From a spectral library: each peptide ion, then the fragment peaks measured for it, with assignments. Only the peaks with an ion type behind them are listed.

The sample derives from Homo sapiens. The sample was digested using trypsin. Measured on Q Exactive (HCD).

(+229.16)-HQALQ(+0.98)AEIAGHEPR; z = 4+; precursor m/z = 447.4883
158.092   119 y1-17
175.119   422 y1
184.118   149 b1^2+
230.170   999 whole tag
248.147   600 b2^2+
255.145   103 y2-17
269.639   133 y4^2+
272.171   859 y2
283.666   439 b3^2+
339.234   221 a1
367.229   972 b1
395.167   118 internal AGHE
401.213   109 y3
404.729   225 b5^2+
440.249   144 b6^2+
495.287   243 b2
538.273   122 y4
566.325   301 b3
595.294   403 y5
666.332   493 y6
779.415   132 y7
Posterior probability: 0.95

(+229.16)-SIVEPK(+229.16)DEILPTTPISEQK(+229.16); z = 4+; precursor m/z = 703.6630
183.149   324 internal LP-28
211.144   60 internal LP
230.170   553 whole tag
298.176   42 internal PIS
317.201   52 b1
376.275   717 y1
430.285   104 b2
465.778   69 y6^2+
487.308   131 y2-17
504.334   399 y2
529.355   165 b3
614.370   373 b7^2+
633.375   222 y3
658.400   195 b4
678.891   903 b8^2+
720.408   643 y4
735.434   850 b9^2+
782.971   58 b10-18^2+
791.975   999 b10^2+
833.496   57 y5
882.518   46 b12-17^2+
891.027   119 b12^2+
930.544   277 y6
932.545   49 b13-18^2+
Posterior probability: 0.99

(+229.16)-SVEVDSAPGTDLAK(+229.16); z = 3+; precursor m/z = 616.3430
155.081   205 internal PG
230.170   999 whole tag
256.129   125 internal SAP
317.202   146 b1
371.156   293 internal DSAP
376.276   777 y1
388.275   68 a2
416.270   143 b2
447.313   726 y2
456.771   98 y7-18^2+
465.776   84 y7^2+
517.320   68 a3
545.313   566 b3
560.397   375 y3
644.382   193 b4
675.425   202 y4
759.409   578 b5
776.475   88 y5
815.485   51 y6-18
818.444   72 a6
828.431   285 b6-18
833.493   192 y6
846.437   354 b6
889.483   116 a7
899.468   116 b7-18
917.477   199 b7
930.546   134 y7
Posterior probability: 0.99

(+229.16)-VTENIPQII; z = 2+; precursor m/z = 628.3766
132.102   14 y1
198.124   76 internal PQ-28
226.119   526 internal PQ
230.170   206 whole tag
231.097   11 internal TE
245.186   23 y2
301.244   58 a1
329.239   123 b1
339.203   79 internal IPQ
355.234   21 y3-18
412.276   12 b2-18
430.285   74 b2
470.297   41 y4
531.334   15 a3
559.328   258 b3
645.377   143 a4
673.372   999 b4
758.461   246 a5
786.456   389 b5
1011.569   53 b7
Posterior probability: 0.99

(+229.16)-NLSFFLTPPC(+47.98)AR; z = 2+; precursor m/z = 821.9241
120.081   120 immonium F
158.093   68 y1-17
175.119   999 y1
229.130   44 y2-17
230.171   322 whole tag
246.156   746 y2
316.218   33 a1
344.214   196 b1
346.107   36 internal PPC(+47.98)
397.151   147 y3
417.144   24 internal PPC(+47.98)A
429.303   100 a2
457.298   175 b2
494.204   146 y4
516.338   38 a3
526.320   72 b3-18
544.330   268 b3
574.232   30 y5-17
591.257   324 y5
663.405   96 a4
673.389   76 b4-18
691.399   307 b4
810.474   130 a5
838.468   398 b5
923.555   41 a6
951.553   176 b6
1024.607   37 a7
1034.591   45 b7-18
1052.598   114 b7
Posterior probability: 0.90

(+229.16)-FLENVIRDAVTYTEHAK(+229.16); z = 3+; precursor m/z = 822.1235
120.081   76 immonium F
136.076   99 immonium Y
209.103   84 internal HA
230.170   999 whole tag
292.689   120 y3^2+
349.244   122 a1
376.276   563 y1
377.239   282 b1
447.313   567 y2
490.323   123 b2
584.372   368 y3
608.849   240 b8^2+
619.365   164 b3
644.368   74 b9^2+
693.900   71 b10^2+
713.415   117 y4
733.409   236 b4
735.420   72 b11-18^2+
744.420   155 b11^2+
804.486   65 a5
814.463   158 y5
816.122   69 precursor-18^3+
816.453   154 precursor-17^3+
825.957   87 b12^2+
832.477   303 b5
876.483   102 b13^2+
923.505   89 y14^2+
941.003   170 b14^2+
945.562   107 b6
977.526   108 y6
1009.530   76 b15^2+
1044.568   75 y16^2+
1045.057   124 b16^2+
1078.574   127 y7
1199.663   95 b8-17
1216.690   64 b8
1248.682   80 y9
1270.700   72 b9-17
1363.714   67 y10
1853.001   75 a14
1880.987   100 b14
Posterior probability: 0.99